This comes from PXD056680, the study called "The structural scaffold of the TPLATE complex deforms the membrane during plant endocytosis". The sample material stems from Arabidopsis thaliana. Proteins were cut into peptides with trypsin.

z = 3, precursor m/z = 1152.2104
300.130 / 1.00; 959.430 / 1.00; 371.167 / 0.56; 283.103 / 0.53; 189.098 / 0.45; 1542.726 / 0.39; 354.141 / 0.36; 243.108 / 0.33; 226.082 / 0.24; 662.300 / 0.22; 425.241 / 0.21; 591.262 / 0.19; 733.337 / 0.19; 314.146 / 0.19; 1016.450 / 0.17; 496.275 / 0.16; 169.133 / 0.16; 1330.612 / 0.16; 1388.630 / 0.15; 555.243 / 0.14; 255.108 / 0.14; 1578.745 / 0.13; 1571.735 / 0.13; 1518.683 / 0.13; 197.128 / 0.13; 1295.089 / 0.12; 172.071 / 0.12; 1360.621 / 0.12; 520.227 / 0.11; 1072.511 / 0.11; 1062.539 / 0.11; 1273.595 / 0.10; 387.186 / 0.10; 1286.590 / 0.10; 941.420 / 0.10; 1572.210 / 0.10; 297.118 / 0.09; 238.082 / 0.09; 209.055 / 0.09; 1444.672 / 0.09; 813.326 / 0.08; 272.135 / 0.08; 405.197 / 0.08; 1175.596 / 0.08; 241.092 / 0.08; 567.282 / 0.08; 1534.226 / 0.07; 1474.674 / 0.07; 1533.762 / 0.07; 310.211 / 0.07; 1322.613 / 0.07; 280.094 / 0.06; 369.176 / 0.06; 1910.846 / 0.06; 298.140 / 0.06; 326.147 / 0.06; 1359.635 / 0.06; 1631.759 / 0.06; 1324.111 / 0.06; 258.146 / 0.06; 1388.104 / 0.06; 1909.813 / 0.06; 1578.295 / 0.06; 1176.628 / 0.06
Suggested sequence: [Carbamidomethyl]-NQAPVLDAPFANHLGNGYSASSNLPEAAADEEK (favoured, 80%)
Ion assignments: b2 300.130 | y9 959.430 | b3 371.167 | b2-NH3 283.103 | y30²⁺ 1542.726 | b3-NH3 354.141 | y6 662.300 | int. PVLD 425.241 | y5 591.262 | y7 733.337 | int. PVLDA 496.275 | int. PV-CO 169.133 | y26²⁺ 1330.612 | b27-NH3²⁺ 1388.630 | int. PEAAAD 555.243 | y15 1518.683 | int. PV 197.128 | y25²⁺ 1295.089 | b1 172.071 | y13 1360.621 | y4 520.227 | y10 1072.511 | y12 1273.595 | y3-H2O 387.186 | y25-NH3²⁺ 1286.590 | y9-H2O 941.420 | y28²⁺ 1444.672 | a2 272.135 | y3 405.197 | b5 567.282 | y30-NH3²⁺ 1534.226 | int. PVL 310.211 | int. PEAA 369.176 | int. PEA 298.140 | y2-H2O 258.146 | y27²⁺ 1388.104 | y19 1909.813